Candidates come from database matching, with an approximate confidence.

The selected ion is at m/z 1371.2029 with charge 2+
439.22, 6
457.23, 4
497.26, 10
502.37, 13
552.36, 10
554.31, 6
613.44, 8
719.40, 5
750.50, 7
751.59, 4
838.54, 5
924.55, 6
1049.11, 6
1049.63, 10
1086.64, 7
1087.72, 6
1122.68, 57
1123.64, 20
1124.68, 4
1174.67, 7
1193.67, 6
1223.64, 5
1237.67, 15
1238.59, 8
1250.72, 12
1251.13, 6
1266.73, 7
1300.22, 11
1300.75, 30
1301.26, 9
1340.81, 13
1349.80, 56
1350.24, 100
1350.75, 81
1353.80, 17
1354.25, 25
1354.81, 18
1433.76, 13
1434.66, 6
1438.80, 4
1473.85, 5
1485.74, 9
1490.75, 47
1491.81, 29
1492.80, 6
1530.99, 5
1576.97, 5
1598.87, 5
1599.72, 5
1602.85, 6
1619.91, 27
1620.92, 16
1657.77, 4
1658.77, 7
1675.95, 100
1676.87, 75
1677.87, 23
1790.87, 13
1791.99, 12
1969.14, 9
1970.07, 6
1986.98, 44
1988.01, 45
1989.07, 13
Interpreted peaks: [(502.37, "y4"), (1122.68, "y9"), (1237.67, "y10 +D"), (1433.76, "y12 +PV"), (1490.75, "y13 +G"), (1675.95, "y15 +GK"), (838.54, "y15^2+"), (1790.87, "y16 +D"), (1986.98, "y18 +PV"), (1086.64, "y20^2+ +GQ"), (1193.67, "y22^2+ +TL"), (1250.72, "y23^2+ +N"), (1300.22, "y24^2+ +V"), (457.23, "b4"), (1123.64, "b11"), (1619.91, "b16"), (1473.85, "y13-NH3"), (1657.77, "y15-H2O"), (1049.11, "y19-H2O^2+"), (439.22, "b4-H2O"), (552.36, "b5-H2O"), (1049.63, "b10-NH3"), (1602.85, "b16-NH3"), (1223.64, "a12"), (1124.68, "b11 M+1"), (1238.59, "y10 M+1"), (1434.66, "y12 M+1"), (1491.81, "y13 M+1"), (1620.92, "b16 M+1"), (1676.87, "y15 M+1"), (1791.99, "y16 M+1"), (1988.01, "y18 M+1")]
Candidate peptides:
1) (+43.01)-VVNTLGQPVDGKGPVDTQEFDILEK (confidence 90%)
Theoretical neutral mass: 2740.3919 Da
Precursor error: -0.3 ppm
Intensity explained: 55%
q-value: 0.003
Protein: ATP synthase subunit alpha (atpA, A0A1E7YX58)
Neutral mass: 2740.391 Da
Residues the ladder does not order: G6-Q7, P8-V9, P14-V15, T17-D21, I22-K25

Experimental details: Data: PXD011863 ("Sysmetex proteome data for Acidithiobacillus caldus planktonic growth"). The sample was prepared from Acidithiobacillus caldus. Conditions of this sample: material: planktonic cells. Proteolytic enzyme: trypsin. Spectrometer: LTQ Orbitrap Elite. Fragments were measured at unit resolution, so match them within 0.5 m/z.